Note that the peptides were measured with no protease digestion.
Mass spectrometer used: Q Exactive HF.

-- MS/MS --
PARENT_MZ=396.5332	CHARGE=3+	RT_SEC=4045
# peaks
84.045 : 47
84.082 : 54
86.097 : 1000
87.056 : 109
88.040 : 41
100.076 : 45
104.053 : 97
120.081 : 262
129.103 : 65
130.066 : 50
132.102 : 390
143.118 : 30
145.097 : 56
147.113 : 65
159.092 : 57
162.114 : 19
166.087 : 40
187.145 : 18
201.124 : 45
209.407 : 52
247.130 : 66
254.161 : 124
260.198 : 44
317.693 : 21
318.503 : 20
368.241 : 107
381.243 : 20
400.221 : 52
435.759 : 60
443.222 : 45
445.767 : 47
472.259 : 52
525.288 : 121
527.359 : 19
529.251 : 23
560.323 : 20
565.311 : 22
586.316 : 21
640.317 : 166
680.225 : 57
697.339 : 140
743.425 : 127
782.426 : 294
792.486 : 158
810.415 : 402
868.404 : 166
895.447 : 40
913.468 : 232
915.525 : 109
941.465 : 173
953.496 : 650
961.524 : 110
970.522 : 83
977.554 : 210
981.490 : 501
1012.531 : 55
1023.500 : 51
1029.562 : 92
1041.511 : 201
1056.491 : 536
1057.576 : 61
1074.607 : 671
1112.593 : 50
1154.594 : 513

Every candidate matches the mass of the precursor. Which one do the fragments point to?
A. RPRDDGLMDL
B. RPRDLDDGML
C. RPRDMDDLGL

A: RPRDDGLMDL. Matched b and y ions per candidate: 9 for A, 4 for B and 4 for C.

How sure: firm, 99%
What each peak is:
86.097: imm L/I
88.040: imm D
104.053: imm M
132.102: y1
247.130: y2
254.161: b2
525.288: b4
640.317: b5
697.339: b6
782.426: a7
810.415: b7
913.468: a8
941.465: b8
1056.491: b9